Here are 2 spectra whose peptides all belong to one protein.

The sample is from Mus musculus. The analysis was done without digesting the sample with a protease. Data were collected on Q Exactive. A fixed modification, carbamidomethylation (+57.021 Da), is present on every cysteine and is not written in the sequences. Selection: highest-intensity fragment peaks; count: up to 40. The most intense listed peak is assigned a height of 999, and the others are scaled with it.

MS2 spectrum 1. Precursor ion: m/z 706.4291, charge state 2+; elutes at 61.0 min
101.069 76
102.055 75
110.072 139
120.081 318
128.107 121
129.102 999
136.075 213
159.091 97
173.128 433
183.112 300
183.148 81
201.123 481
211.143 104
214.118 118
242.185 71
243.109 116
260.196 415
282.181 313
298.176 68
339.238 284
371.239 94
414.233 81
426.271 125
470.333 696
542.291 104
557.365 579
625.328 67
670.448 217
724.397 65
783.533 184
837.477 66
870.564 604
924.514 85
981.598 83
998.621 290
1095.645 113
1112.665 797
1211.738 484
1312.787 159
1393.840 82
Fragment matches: Imm-Q at 101.07, a2 at 173.13, b2-H2O at 183.11, int PL-CO at 183.15, b2 at 201.12, int PL at 211.14, int VN at 214.12, y2-H2O at 242.19, int NQ at 243.11, y2 at 260.20, b3-H2O at 282.18, int LSP at 298.18, int PLK at 339.24, b4 at 414.23, int SPLK at 426.27, y4 at 470.33, b5 at 542.29, y5 at 557.37, y6 at 670.45, b7-H2O at 724.40, y7 at 783.53, b8-H2O at 837.48, y8 at 870.56, b9-H2O at 924.51, y9-NH3 at 981.60, y9 at 998.62, y10-NH3 at 1095.65, y10 at 1112.67, y11 at 1211.74, y12 at 1312.79
Candidates:
* VTVNQSLLSPLKL [99%]

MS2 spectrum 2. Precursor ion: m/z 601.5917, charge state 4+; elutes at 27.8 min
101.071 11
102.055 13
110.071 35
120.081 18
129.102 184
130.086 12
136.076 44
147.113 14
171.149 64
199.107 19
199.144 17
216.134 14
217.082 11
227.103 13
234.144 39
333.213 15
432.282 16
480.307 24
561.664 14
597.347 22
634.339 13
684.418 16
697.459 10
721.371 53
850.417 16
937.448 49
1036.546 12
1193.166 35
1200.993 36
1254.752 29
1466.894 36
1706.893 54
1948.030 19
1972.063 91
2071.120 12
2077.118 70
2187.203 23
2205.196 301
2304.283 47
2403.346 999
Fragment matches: Imm-E at 102.06, y1-H2O at 129.10, y1-NH3 at 130.09, y1 at 147.11, a2 at 171.15, b2 at 199.14, y2-H2O at 216.13, int SE at 217.08, y2 at 234.14, y3 at 333.21, y4 at 432.28, b15+++ at 561.66, y6 at 634.34, b12++ at 684.42, b6 at 697.46, y7 at 721.37, y8 at 850.42, y9 at 937.45, b11 at 1254.75, b13 at 1466.89, y16 at 1706.89, b18 at 1972.06, b19 at 2071.12, y19 at 2077.12, y20-H2O at 2187.20, y20 at 2205.20, y21 at 2304.28, precursor at 2403.35
Candidates:
* VVKKIETRDGKLVSESSDVVSK [99%]

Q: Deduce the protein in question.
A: Keratin, type II cytoskeletal 8 (Krt8, P11679).

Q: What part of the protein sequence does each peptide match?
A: VTVNQSLLSPLKL (72-84), VVKKIETRDGKLVSESSDVVSK (469-490).

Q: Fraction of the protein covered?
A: Covered residues: 35/490 (7%).